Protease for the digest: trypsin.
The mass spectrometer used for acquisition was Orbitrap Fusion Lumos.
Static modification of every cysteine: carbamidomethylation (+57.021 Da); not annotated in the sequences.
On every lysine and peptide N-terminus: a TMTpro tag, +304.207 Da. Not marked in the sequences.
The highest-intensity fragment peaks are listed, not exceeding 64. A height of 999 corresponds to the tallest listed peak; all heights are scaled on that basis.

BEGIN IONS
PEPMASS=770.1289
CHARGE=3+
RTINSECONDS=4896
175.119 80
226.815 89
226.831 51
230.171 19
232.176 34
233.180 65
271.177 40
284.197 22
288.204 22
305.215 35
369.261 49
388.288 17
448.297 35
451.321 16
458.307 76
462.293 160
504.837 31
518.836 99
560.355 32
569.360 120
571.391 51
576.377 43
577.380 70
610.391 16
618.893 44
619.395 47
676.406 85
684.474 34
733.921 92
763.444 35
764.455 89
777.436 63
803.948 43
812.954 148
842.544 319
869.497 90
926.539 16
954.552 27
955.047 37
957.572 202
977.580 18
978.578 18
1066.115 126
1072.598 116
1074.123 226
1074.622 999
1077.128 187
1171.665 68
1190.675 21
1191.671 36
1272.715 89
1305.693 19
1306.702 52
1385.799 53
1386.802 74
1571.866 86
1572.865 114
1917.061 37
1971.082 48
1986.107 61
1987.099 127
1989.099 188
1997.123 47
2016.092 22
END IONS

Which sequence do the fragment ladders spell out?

With a charge of 3+, the precursor at m/z 770.1289 amounts to 2307.365 Da as a neutral molecule.

y ladder, starting at 19.018 for water plus a proton, read from the C-terminus:
y1 175.119: +156.101 = R
y2 288.204: +113.085 = L/I
y4 458.307: +170.103 = tentatively A + V, or G + L/I, order unknown
y5 571.391: +113.084 = L/I
y6 684.474: +113.083 = L/I
y8 842.544: +158.070 = tentatively A + S, or G + T, order unknown
y9 957.572: +115.028 = D
y10 1072.598: +115.026 = D
y11 1171.665: +99.067 = V
y12 1272.715: +101.050 = T
y13 1385.799: +113.084 = L/I
y? 1571.866: +186.067 = tentatively W, or A + D, or E + G, order unknown
The gap from the last y ion to the whole peptide (MH+) is 736.51, which corresponds to K(+304.21) with the terminal +304.21

These singly charged ions give only part of the sequence: K[186.067 Da]LTVDD[158.070 Da]LL[170.103 Da]LR. L stands for leucine or isoleucine, which have the same mass.

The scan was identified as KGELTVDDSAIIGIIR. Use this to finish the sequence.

The gap of 186.067 is GE, calculated 186.064.
The gap of 158.070 is SA, calculated 158.069.
The gap of 170.103 is GI, calculated 170.106.
Calculated mass 2307.366 Da; observed 2307.365 Da.

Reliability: 0.99
Marked peaks: 842.544: y8 | 957.572: y9 | 462.293: b3++ | 812.954: b10++ | 569.360: b5++ | 1072.598: y10 | 1572.865: y15 M+1 | 518.836: b4++ | 733.921: b8++ | 869.497: b11++ | 764.455: parent-NH3+++ | 1272.715: y12 | 1571.866: y15 | 676.406: b7++ | 175.119: y1 | 458.307: y4 | 1386.802: y13 M+1 | 1171.665: y11 | 777.436: b9++ | 1385.799: y13 | 571.391: y5 | 369.261: b1++ | 619.395: b6++ M+1 | 618.893: b6++ | 803.948: b10-H2O++ | 271.177: y2-NH3 | 955.047: b13++ M+1 | 305.215: cleaved tag | 684.474: y6 | 560.355: b5-H2O++ | 954.552: b13++ | 288.204: y2 | 284.197: IIG internal